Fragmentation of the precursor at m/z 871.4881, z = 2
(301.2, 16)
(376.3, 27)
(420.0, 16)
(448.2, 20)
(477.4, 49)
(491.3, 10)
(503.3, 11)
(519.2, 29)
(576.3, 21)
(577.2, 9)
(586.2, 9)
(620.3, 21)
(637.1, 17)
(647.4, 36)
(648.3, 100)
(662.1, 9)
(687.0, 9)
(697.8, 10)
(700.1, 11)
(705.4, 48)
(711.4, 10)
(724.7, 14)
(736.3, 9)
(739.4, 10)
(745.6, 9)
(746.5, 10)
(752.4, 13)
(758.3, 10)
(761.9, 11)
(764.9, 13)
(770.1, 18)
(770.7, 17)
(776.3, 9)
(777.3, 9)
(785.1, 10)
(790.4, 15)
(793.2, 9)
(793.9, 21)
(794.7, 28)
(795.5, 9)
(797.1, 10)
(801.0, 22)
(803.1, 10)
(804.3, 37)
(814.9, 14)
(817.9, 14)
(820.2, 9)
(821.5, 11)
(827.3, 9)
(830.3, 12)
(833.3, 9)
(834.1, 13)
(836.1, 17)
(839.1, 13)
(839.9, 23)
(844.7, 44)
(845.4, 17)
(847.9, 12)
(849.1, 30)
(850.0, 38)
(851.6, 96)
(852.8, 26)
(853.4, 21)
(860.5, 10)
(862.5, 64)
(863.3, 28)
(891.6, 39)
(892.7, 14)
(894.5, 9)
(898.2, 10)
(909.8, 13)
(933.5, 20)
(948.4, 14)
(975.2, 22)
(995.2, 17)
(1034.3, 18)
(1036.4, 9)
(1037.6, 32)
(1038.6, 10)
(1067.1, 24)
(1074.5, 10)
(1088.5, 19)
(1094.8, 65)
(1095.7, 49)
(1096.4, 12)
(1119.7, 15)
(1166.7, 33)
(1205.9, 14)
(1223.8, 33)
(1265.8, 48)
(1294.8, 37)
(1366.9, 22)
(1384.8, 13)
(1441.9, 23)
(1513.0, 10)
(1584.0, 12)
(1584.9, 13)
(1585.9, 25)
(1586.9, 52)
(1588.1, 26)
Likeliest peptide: [+229.1629]-AFAEGWGFAVTK[+229.1629]
Reliability: very strong, 99%
Mods: a TMT 6/10/11-plex tag on the N-terminus and a TMT 6/10/11-plex tag on K12
Molecular formula: C78[13C]8H126N16[15N]2O20
Theoretical neutral mass: 1740.9605 Da
Precursor mass error: +0.7 ppm
Intensity explained: 45%
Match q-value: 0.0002
Source protein: dihydropyrimidine dehydrogenase (NADP(+)) (PAPYR_7651, A0ABQ8UI72)
Protein positions: 549-560
Order not shown by the fragments: none
Explained peaks: y1 +K[+229.1629] (376.3), y2 +T (477.4), y3 +V (576.3), y4 +A (647.4), y5 +F (794.7), y6 +G (851.6), y7 +W (1037.6), y8 +G (1094.8), y9 +E (1223.8), y10 +A (1294.8), y11 +F (1441.9), b1 +[+229.1629]-A (301.2), b2 +F (448.2), b3 +A (519.2), b4 +E (648.3), b5 +G (705.4), b6 +W (891.6), b7 +G (948.4), b9 +FA (1166.7), b10 +V (1265.8), b11 +T (1366.9), a3 (491.3), p-H2O(2+) (862.5), y3 13C (577.2), y6 13C (852.8), b6 13C (892.7), y7 13C (1038.6)

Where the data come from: The specimen is from Paratrimastix pyriformis. The peptides come from proteins digested with trypsin. Acquisition details: instrument Orbitrap Fusion, fragmentation CID. Fragment m/z values are accurate only to about 0.5.